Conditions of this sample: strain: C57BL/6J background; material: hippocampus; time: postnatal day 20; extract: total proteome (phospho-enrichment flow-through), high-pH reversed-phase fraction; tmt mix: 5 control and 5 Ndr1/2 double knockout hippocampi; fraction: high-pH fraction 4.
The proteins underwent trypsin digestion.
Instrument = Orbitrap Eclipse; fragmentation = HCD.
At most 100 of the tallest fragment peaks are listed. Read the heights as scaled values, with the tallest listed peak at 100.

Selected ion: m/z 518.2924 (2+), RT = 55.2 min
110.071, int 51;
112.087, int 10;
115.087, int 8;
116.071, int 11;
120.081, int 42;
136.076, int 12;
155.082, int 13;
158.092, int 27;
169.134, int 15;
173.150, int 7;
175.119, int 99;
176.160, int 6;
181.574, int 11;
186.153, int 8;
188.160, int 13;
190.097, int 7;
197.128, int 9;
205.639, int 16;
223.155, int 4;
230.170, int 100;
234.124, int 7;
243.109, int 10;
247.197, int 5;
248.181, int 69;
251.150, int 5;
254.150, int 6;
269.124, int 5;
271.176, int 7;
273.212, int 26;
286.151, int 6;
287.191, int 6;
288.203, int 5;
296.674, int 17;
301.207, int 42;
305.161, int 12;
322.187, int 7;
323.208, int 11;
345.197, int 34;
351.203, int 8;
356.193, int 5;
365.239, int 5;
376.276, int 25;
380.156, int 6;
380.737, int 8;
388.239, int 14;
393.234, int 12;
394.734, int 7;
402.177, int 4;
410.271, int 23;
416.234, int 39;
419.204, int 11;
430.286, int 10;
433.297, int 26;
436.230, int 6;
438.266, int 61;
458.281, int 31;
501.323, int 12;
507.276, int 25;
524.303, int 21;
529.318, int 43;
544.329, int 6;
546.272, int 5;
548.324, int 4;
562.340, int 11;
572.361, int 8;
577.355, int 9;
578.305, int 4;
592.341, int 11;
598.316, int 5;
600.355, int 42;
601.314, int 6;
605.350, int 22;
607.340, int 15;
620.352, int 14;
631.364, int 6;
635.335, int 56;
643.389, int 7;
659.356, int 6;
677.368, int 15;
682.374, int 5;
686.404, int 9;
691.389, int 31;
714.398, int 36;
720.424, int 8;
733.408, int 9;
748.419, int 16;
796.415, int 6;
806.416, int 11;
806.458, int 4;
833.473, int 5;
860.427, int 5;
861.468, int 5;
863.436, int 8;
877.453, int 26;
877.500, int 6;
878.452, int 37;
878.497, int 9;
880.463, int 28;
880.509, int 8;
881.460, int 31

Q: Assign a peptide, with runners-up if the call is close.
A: (tmt)-GELANFR
How sure: 95%

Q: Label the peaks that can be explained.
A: 112.087 (Imm-R-NH3) | 120.081 (Imm-F) | 158.092 (y1-NH3) | 175.119 (y1) | 230.170 (intact tag) | 287.191 (b1) | 305.161 (y2-NH3) | 322.187 (y2) | 388.239 (a2) | 416.234 (b2) | 419.204 (y3-NH3) | 436.230 (y3) | 501.323 (a3) | 529.318 (b3) | 572.361 (a4) | 600.355 (b4) | 620.352 (y5) | 686.404 (a5) | 714.398 (b5) | 833.473 (a6) | 861.468 (b6)

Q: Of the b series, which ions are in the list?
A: b1, b2, b3, b4, b5 and b6.

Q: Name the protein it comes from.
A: Brefeldin A-inhibited guanine nucleotide-exchange protein 1 (Arfgef1, G3X9K3), residues 1222 to 1228; it is shared, with other genes numbering 2.

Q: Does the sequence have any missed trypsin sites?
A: No missed sites.